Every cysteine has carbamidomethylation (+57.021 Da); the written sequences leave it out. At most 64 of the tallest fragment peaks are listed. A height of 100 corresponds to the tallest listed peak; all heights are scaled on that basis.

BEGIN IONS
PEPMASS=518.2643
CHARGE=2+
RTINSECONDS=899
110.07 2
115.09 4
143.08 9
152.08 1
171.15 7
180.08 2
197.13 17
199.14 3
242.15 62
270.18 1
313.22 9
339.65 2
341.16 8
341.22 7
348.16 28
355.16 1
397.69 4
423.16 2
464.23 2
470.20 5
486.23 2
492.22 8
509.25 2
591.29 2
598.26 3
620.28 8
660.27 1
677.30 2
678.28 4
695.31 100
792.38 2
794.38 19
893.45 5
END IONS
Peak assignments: 110.07 H immonium, 115.09 a2, 143.08 b2, 171.15 internal VV-28, 197.13 internal VP, 199.14 internal VV, 242.15 b3, 270.18 internal AVV, 313.22 a4, 339.65 y6-17^2+, 341.16 y3, 341.22 b4, 348.16 y6^2+, 355.16 internal PQE, 397.69 y7^2+, 470.20 y4, 492.22 internal PQEH, 598.26 y5, 620.28 internal PQEHQ, 677.30 y6-18, 678.28 y6-17, 695.31 y6, 794.38 y7, 893.45 y8
Call: AAVVPQEHQG, very strong, 99%
Mods: none | Chemical formula: C44H70N14O15 | Mass error: -0.4 ppm | Explained intensity: 95% | Backbone bonds with an ion: 6 of 9 | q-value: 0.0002

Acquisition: Sample conditions: run type: standard; material: synthetic tryptic peptide pool. The measurements used Orbitrap Fusion ETD as the mass spectrometer and HCD for fragmentation. The peptides are synthetic standards.